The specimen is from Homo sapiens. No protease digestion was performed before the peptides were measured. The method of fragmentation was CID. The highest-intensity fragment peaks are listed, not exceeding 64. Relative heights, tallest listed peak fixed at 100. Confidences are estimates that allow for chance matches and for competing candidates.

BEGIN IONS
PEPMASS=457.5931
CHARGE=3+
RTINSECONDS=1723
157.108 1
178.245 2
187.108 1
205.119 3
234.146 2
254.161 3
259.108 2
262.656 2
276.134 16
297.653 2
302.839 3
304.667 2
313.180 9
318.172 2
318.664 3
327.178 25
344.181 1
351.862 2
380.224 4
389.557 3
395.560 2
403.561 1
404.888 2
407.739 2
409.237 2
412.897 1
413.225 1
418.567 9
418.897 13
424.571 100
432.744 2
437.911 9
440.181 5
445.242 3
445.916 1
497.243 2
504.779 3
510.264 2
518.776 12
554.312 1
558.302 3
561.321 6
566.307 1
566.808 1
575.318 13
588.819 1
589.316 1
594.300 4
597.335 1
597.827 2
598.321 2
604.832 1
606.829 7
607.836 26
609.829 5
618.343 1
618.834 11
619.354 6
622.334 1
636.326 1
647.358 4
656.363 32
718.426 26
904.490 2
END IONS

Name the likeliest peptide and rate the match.
RPGRGEPRFISV
Probability correct: 0.98

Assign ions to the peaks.
- 205.119: y2
- 718.426: y6
- 904.490: y8
- 607.836: y11^2
- 254.161: b2
- 234.146: b4^2
- 262.656: b5^2
- 327.178: b6^2
- 187.108: y2-H2O
- 636.326: b6-NH3
- 318.172: b6-H2O^2
- 318.664: b6-NH3^2
- 445.242: b8-NH3^2
- 518.776: b9-NH3^2
- 575.318: b10-NH3^2
- 618.343: b11-H2O^2
- 618.834: b11-NH3^2
- 594.300: int. PGRGEP

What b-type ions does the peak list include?
b2, b4, b5 and b6.